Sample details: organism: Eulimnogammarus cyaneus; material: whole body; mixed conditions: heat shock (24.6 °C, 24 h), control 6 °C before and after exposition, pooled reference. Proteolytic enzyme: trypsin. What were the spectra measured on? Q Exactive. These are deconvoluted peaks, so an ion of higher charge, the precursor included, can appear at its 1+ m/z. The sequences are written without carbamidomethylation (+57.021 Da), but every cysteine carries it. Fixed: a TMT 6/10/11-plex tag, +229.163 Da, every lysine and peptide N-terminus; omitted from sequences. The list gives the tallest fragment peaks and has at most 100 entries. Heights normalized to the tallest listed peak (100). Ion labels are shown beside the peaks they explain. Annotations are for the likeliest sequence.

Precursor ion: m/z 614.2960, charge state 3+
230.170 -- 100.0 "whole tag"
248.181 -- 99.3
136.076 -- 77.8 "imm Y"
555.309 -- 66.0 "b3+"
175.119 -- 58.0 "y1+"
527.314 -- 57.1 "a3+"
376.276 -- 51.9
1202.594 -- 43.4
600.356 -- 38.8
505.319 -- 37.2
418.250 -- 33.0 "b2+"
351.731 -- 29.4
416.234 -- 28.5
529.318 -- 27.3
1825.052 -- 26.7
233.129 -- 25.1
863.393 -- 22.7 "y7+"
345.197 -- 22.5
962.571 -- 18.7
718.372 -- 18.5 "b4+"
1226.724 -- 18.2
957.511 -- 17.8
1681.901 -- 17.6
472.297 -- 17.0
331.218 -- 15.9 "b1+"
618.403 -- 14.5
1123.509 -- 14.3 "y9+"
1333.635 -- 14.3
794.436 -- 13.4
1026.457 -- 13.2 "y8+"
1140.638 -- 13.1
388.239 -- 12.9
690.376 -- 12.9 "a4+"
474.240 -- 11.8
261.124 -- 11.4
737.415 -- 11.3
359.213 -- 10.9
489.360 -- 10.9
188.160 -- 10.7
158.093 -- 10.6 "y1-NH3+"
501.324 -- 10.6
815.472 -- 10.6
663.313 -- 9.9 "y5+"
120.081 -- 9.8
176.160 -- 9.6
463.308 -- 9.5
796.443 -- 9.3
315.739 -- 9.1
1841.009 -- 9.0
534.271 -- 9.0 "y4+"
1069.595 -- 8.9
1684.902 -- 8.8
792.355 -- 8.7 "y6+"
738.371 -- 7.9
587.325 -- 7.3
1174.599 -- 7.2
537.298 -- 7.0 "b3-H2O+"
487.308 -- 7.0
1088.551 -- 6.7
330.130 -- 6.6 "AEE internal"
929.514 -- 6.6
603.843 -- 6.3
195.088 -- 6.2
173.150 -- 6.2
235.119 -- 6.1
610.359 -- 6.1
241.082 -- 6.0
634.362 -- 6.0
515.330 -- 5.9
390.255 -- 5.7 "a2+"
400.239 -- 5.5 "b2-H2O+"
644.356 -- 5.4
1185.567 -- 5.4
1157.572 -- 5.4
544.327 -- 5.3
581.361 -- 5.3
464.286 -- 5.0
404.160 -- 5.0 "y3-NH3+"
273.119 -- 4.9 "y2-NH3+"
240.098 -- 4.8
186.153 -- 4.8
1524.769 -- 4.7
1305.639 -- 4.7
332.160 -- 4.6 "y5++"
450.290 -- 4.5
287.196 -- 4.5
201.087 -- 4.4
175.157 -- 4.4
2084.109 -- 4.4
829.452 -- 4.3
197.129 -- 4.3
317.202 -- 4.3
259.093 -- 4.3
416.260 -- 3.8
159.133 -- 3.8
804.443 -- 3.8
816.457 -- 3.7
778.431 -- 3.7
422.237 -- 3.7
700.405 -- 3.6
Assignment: TSHYPYAEEIMDR (very strong)
PTMs: only the fixed ones
Theoretical neutral mass: 1839.8664 Da
Bond coverage: 10 of 12
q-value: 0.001
Precursor neutral mass: 1839.866 Da
Residues whose order the peaks leave open: I10-D12